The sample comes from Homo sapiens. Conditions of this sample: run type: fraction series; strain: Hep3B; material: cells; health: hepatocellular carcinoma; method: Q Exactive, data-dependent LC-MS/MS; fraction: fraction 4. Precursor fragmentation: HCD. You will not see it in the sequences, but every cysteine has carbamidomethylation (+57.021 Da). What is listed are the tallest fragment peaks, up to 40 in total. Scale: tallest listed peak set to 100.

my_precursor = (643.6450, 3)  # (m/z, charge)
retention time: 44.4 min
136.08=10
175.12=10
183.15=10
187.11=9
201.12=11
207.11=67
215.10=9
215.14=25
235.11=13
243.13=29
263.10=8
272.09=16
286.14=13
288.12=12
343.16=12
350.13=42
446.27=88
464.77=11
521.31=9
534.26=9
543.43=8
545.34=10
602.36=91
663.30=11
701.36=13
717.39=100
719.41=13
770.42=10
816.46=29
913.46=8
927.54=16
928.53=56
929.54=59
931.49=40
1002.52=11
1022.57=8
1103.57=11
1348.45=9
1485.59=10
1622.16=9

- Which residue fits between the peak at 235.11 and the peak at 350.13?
  Gap of 115.02 observed, consistent with residue mass 115.03 for aspartate (D).

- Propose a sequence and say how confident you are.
  SFDLAEYTADVDGVGTLR, near certain

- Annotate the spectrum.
  136.08: imm. Y, 175.12: y1, 187.11: int(DV-CO), 207.11: a2, 215.10: int(DV), 215.14: int(TL), 235.11: b2, 263.10: int(FD), 286.14: int(ADV), 288.12: int(TAD), 350.13: b3, 446.27: y4, 534.26: b5, 545.34: y5, 602.36: y6, 663.30: b6, 717.39: y7, 816.46: y8, 931.49: y9, 1002.52: y10, 1103.57: y11